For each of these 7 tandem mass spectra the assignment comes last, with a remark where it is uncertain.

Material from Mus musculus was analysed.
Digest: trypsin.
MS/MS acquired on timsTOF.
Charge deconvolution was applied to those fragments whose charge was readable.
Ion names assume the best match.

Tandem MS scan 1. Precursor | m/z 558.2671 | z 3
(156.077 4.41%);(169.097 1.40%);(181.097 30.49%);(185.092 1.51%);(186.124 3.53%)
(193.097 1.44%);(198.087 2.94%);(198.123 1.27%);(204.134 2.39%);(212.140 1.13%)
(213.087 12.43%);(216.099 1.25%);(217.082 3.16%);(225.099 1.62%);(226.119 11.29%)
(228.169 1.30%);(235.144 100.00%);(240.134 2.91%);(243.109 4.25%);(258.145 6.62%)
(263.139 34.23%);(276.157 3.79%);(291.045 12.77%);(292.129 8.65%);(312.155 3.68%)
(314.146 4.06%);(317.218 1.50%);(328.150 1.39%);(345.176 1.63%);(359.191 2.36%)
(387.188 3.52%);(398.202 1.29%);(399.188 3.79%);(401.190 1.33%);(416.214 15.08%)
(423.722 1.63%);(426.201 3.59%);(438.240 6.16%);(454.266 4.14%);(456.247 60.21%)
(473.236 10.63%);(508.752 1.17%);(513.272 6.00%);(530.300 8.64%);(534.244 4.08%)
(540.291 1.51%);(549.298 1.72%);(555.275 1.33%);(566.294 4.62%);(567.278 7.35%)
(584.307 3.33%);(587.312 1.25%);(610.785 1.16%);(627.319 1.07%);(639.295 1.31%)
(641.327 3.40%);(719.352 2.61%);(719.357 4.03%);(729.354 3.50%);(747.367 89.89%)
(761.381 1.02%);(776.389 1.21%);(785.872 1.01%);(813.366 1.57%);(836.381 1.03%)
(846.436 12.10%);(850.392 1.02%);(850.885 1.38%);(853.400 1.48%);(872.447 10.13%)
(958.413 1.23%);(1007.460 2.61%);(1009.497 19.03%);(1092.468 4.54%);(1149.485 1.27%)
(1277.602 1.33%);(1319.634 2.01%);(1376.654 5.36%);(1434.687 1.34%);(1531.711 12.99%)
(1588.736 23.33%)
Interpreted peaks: no assignments
Peptide: unknown

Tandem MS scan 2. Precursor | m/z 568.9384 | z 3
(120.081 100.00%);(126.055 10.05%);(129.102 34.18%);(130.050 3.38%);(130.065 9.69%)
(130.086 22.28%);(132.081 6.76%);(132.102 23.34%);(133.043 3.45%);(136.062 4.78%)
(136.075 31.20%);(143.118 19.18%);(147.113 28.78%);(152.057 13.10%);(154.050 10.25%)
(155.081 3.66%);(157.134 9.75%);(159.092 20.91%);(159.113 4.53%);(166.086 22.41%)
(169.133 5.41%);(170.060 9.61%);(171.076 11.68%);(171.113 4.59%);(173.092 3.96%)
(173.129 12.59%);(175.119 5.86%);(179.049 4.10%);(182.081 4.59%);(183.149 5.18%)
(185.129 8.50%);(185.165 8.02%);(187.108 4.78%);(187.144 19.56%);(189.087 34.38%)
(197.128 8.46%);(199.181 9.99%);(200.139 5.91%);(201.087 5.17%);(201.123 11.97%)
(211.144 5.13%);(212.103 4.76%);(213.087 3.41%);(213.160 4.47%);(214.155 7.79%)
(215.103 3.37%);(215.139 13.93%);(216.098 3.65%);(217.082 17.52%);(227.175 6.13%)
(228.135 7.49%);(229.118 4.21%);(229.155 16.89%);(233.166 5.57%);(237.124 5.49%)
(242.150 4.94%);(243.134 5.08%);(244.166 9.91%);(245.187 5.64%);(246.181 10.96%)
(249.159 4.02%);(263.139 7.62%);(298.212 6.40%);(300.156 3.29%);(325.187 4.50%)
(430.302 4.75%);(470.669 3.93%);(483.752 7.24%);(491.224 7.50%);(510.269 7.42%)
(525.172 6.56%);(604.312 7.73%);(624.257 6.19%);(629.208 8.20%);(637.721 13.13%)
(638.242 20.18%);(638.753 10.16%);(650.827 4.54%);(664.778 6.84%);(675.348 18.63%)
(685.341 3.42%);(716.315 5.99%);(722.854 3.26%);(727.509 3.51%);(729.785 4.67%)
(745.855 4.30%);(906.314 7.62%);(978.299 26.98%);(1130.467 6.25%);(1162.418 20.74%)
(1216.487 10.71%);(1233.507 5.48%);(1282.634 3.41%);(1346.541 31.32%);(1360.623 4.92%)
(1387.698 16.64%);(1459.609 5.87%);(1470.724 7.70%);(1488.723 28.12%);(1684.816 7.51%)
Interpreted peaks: 120.081 (immonium F); 189.087 (a2); 129.102 (y1-18); 1346.541 (b13); 147.113 (y1); 1488.723 (y14); 978.299 (b9); 130.086 (y1-17); 1162.418 (b11); 217.082 (b2); 229.155 (y2-17); 246.181 (y2); 1470.724 (y14-18); 298.212 (internal-ALL); 430.302 (y4); 650.827 (y12(2+)); 727.509 (y7); 685.341 (y13-18(2+)); 1282.634 (y12-18); 300.156 (internal-DAL)
Peptide: SETSGSFEDALLAIVK and a calcium ion in place of two protons (+37.947 Da), position not fixed by the fragments
P(correct): 90%
Also possible: none found

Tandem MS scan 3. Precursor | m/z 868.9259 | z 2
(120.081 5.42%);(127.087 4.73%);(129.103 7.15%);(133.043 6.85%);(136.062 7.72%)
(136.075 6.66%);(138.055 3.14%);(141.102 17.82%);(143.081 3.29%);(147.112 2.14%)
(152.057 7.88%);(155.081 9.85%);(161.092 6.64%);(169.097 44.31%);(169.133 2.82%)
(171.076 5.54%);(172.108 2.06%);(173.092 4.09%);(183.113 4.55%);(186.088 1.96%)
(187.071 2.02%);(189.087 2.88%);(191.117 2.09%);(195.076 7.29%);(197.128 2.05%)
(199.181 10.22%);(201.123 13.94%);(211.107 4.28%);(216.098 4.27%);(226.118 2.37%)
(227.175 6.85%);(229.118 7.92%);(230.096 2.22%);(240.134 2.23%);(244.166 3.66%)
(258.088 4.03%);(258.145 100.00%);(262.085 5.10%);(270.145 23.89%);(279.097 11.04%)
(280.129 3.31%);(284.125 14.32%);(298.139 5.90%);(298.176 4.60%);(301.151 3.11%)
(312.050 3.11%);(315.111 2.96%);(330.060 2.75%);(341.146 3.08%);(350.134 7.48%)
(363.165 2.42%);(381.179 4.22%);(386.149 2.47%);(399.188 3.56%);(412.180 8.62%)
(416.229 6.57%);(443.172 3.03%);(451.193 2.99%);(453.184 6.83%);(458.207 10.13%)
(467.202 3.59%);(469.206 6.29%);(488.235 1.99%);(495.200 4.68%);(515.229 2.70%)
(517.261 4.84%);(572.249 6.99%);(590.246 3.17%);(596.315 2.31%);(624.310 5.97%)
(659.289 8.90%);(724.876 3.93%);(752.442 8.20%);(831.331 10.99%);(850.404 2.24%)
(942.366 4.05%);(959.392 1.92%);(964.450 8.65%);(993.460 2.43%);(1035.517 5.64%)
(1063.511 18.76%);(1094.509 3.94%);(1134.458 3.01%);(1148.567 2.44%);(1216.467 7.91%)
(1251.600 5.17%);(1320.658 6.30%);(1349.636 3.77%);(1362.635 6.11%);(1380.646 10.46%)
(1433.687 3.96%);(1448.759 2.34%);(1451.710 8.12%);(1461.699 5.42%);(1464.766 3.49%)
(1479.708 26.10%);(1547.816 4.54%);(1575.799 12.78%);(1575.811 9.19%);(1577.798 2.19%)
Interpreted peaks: 258.145 (y3); 1479.708 (b14); 201.123 (a2); 1380.646 (b13); 1451.710 (a14); 229.118 (b2); 161.092 (y2); 1320.658 (y13); 1362.635 (b13-18); 298.139 (b3-18); 1461.699 (b14-18); 211.107 (b2-18); 1094.509 (b10); 399.188 (b4-18); 143.081 (y2-18); 341.146 (internal-PQD); 993.460 (b9); 240.134 (y3-18); 488.235 (b9-18(2+))
Peptide: EVSTPQDVHTTQGVPAA
P(correct): 90%
Also possible: none found

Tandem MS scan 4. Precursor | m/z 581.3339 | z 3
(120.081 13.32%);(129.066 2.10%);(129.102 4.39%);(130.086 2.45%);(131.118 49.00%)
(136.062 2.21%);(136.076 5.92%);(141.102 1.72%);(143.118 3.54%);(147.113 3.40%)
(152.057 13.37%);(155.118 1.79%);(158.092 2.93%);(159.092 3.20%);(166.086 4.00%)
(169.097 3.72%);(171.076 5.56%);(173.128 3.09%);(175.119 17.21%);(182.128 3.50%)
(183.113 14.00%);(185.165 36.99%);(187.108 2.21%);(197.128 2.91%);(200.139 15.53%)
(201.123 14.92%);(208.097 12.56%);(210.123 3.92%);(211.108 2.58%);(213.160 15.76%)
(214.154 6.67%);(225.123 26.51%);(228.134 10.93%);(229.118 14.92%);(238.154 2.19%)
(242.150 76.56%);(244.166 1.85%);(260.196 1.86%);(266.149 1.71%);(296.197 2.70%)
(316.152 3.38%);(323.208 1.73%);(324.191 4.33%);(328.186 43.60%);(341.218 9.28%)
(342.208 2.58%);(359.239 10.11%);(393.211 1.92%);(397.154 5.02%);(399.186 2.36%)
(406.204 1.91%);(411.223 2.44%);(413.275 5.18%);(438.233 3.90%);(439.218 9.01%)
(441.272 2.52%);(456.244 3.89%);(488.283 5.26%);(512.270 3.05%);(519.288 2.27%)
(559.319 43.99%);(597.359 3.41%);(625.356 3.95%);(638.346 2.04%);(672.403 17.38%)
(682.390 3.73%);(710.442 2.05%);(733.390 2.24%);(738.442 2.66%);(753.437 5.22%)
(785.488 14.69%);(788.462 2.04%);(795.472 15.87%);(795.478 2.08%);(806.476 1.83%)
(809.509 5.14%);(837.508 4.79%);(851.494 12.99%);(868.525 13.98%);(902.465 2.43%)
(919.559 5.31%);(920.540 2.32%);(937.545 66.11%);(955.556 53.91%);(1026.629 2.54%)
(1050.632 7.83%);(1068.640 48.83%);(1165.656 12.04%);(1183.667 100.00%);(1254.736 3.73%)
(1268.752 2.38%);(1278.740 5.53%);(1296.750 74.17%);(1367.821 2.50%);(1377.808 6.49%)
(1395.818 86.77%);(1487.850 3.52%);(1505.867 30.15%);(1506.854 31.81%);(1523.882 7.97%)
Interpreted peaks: 1183.667 (b10); 242.150 (b2); 559.319 (y5); 328.186 (internal-VID); 225.123 (b2-17); 672.403 (y6); 175.119 (y1); 785.488 (y7); 1165.656 (b10-18); 359.239 (y3); 341.218 (b3); 214.154 (a2); 488.283 (y4); 324.191 (b3-17); 456.244 (internal-QVID); 316.152 (internal-DIS); 158.092 (y1-17); 441.272 (internal-VIDI); 323.208 (b3-18)
Peptide: IQVIDISM(+57.02)ILAEAIR
P(correct): 70%
Also possible: IQVID(+57.02)ISMILAEAIR, probability 5%

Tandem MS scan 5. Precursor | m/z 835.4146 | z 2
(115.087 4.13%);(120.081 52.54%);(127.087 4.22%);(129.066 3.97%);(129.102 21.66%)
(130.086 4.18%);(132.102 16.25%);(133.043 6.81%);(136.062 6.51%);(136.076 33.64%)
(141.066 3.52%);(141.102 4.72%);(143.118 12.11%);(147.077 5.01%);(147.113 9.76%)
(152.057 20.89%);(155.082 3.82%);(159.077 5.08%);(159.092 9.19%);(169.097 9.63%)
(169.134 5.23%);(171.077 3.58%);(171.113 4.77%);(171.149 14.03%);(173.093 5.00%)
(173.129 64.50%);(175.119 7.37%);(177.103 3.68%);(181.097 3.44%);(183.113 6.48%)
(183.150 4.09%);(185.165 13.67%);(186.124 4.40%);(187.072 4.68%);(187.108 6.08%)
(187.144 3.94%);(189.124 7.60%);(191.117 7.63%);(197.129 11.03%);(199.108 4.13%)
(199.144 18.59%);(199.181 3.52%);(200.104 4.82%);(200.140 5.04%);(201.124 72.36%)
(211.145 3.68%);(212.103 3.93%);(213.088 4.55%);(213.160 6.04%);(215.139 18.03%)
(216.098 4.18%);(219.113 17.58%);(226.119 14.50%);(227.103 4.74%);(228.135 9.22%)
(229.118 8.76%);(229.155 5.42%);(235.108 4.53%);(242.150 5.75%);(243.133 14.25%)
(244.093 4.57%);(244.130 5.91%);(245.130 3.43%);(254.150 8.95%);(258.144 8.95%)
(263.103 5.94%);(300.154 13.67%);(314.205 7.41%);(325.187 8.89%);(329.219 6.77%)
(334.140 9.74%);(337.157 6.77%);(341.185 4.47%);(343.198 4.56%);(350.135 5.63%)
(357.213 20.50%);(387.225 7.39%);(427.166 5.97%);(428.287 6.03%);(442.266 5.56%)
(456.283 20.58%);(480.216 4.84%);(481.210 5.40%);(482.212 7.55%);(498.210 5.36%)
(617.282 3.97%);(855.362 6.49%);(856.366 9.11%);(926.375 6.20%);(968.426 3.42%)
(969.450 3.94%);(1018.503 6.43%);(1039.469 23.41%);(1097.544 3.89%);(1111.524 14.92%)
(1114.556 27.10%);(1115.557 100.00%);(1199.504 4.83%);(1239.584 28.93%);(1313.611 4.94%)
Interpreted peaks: 201.124 (b2); 173.129 (a2); 1239.584 (b12); 132.102 (y1); 1111.524 (b11); 300.154 (y3-18); 189.124 (y2); 314.205 (b3); 183.113 (b2-18); 171.113 (y2-18)
Peptide: TVLSANADHMAQIEGL
P(correct): 55%
Also possible: none found

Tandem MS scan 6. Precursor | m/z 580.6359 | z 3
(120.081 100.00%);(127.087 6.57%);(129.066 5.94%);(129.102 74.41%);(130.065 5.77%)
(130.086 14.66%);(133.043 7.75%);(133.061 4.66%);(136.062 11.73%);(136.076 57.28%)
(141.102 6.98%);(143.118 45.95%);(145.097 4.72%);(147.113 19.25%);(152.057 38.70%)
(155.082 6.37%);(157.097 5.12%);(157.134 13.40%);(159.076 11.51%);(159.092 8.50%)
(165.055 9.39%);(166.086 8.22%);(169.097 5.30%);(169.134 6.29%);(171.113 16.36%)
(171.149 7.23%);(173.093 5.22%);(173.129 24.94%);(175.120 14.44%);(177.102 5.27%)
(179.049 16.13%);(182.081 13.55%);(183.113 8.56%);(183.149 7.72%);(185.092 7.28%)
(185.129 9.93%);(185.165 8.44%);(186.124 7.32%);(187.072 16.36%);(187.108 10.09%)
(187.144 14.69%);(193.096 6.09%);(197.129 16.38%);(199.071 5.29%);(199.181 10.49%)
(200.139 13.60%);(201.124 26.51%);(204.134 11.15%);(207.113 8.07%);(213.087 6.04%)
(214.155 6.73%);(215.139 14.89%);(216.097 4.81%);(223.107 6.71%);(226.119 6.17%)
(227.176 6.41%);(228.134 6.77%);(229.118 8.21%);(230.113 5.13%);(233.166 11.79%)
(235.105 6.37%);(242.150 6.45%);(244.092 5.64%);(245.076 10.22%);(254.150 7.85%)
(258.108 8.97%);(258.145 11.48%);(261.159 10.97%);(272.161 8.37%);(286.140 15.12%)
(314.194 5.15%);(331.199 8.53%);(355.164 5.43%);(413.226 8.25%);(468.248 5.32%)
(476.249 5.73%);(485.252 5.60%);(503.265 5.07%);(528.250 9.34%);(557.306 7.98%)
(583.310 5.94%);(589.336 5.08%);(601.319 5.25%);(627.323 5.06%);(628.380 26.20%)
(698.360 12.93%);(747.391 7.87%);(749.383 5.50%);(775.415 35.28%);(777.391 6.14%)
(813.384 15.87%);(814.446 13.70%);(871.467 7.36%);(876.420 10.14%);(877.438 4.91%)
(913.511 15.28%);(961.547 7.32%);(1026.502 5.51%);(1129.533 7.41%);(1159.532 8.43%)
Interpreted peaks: 129.102 (a1); 813.384 (y7); 286.140 (b2); 175.120 (y1); 698.360 (y6); 258.145 (a2); 528.250 (y4); 413.226 (y3); 207.113 (y3(2+)); 583.310 (b5-18); 1026.502 (y9); 601.319 (b5); 157.097 (b1); 627.323 (y5)
Peptide: (+57.02)-VETITLNVDAVDTHR
P(correct): 70%
Also possible: none found

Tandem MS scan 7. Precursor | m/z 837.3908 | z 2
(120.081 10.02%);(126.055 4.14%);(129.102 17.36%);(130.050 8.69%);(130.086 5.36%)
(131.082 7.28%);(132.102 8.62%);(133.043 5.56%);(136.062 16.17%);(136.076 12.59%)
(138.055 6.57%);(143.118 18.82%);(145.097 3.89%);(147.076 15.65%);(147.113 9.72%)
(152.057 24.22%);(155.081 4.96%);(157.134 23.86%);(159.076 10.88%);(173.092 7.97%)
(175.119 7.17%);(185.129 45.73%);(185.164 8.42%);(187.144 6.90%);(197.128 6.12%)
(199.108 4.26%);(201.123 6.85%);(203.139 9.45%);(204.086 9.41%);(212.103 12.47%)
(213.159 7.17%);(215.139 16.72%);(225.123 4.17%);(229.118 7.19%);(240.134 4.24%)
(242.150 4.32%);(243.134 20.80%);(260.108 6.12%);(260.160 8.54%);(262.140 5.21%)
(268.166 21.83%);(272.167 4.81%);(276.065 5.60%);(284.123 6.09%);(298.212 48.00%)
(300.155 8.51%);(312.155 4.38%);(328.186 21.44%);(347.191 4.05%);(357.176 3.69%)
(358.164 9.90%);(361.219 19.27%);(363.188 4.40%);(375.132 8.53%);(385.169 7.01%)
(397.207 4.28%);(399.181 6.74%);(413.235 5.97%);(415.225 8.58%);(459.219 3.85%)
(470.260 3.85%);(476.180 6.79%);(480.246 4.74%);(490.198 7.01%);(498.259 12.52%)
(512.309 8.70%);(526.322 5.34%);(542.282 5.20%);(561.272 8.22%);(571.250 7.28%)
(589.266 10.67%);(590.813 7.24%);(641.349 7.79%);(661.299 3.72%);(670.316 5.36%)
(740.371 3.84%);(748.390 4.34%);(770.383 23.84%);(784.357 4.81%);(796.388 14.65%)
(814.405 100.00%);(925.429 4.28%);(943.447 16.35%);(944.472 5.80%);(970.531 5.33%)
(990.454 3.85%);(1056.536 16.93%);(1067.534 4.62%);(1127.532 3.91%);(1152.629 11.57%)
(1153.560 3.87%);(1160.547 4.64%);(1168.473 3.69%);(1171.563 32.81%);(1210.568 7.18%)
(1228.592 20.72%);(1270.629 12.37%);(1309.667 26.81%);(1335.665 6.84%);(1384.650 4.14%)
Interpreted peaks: 185.129 (y2-18); 268.166 (b3-18); 203.139 (y2); 132.102 (y1); 415.225 (b4); 173.092 (b2); 133.043 (immonium C(cam)); 670.316 (b6-18); 155.081 (b2-18); 397.207 (b4-18); 145.097 (a2)
Peptide: ATIELC(+57.02)STHANDASAL
P(correct): 45%
Also possible: none found